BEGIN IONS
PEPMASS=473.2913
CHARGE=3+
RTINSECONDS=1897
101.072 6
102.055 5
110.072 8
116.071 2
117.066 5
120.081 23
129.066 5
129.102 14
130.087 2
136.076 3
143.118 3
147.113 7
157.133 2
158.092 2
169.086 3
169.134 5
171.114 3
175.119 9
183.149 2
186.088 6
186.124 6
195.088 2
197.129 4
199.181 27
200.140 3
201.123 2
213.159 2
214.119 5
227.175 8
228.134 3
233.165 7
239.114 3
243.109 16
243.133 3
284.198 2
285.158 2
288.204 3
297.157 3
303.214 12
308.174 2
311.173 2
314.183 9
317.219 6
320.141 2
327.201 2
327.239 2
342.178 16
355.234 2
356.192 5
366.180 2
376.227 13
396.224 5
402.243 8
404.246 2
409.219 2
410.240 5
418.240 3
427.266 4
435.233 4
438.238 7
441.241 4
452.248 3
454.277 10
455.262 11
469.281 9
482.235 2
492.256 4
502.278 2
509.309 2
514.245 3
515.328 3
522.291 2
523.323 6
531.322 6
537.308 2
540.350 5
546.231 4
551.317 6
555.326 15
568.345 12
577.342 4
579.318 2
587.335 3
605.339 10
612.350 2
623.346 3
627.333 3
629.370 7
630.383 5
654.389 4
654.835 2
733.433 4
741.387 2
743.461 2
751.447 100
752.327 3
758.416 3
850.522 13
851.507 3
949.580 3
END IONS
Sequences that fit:
  ILGANVVPVTHGLK - firm
Modified residues: none
Elemental formula: C65H112N18O17
Theoretical neutral mass: 1416.8453 Da
Matched intensity: 63%
Cleavages seen: 11 of 13
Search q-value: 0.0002
Protein match: Tryptophan synthase beta chain (trpB, B0MDJ5)
Position in protein: 160-173
Interpreted peaks:
751.447 → y7
199.181 → a2
243.109 → int(GAN)
342.178 → int(GANV)
555.326 → y5
129.102 → y1-H2O
850.522 → y8
376.227 → y7^2+
568.345 → b6
605.339 → int(PVTHGL)
454.277 → y4
469.281 → b5
227.175 → b2
110.072 → immonium H
147.113 → y1
186.124 → int(NV-CO)
186.088 → int(AN)
101.072 → int(GA-CO)
317.219 → y3
356.192 → int(LGAN)
214.119 → int(NV)
410.240 → int(NVVP)
540.350 → a6
129.066 → int(GA)
169.134 → int(VP-CO)
654.389 → y6
197.129 → int(VP)
492.256 → int(PVTHG)
435.233 → int(PVTH)
733.433 → y7-H2O
949.580 → y9
452.248 → b5-NH3
239.114 → int(TH)
587.335 → y12-H2O^2+
171.114 → int(LG)
143.118 → int(LG-CO)
195.088 → int(HG)
201.123 → int(VT)
284.198 → b3
130.087 → y1-NH3
285.158 → int(ANV)
409.219 → int(THGL)
355.234 → b4
327.239 → a4
158.092 → int(AN-CO)
308.174 → int(HGL)

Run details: Species in the dataset: Anaerostipes caccae and Pseudoramibacter alactolyticus. Sample details: material: cells; time: mid-exponential phase. Protein digestion was performed with trypsin. The instrument was Q Exactive, and the fragmentation method was HCD.